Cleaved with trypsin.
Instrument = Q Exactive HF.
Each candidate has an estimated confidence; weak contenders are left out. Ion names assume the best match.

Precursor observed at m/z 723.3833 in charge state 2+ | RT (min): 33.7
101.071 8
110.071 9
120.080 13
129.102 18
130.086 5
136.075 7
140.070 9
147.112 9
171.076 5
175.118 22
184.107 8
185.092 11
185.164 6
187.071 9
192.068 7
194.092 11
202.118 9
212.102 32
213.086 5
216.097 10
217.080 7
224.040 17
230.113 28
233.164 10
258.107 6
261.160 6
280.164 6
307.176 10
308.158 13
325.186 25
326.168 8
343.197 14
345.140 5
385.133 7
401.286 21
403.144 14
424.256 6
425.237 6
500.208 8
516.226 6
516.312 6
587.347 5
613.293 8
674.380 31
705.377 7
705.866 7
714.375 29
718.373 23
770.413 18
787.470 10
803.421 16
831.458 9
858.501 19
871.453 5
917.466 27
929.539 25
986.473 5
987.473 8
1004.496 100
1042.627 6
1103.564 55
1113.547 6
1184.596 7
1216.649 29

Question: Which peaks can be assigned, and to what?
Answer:
- y9, 1004.496
- y10, 1103.564
- b2-H2O, 212.102
- y6, 674.380
- precursor-H2O++, 714.375
- y11, 1216.649
- b2, 230.113
- y8, 917.466
- b3-H2O, 325.186
- y1, 175.118
- y3, 401.286
- y7, 803.421
- ESAD internal, 403.144
- b3, 343.197
- AD internal, 187.071
- a2, 202.118
- b3-NH3, 326.168
- y9-NH3, 987.473
- a1, 101.071
- ES internal, 217.080
- b4-H2O, 424.256
- y4, 516.312
- b4-NH3, 425.237
- y5, 587.347
- b2-NH3, 213.086

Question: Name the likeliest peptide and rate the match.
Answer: QTIVSNESADIIR
Assignment confidence: 99%

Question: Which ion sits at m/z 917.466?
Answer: Ion: y8. m/z: 917.466. Corresponds to the last 8 residues (NESADIIR), charge 1+.

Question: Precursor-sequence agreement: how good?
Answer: Theory gives m/z 723.3834; the error is then -0.1 ppm.

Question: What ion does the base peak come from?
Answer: That's y9 at m/z 1004.496, in other words the last 9 residues (SNESADIIR), charge 1+.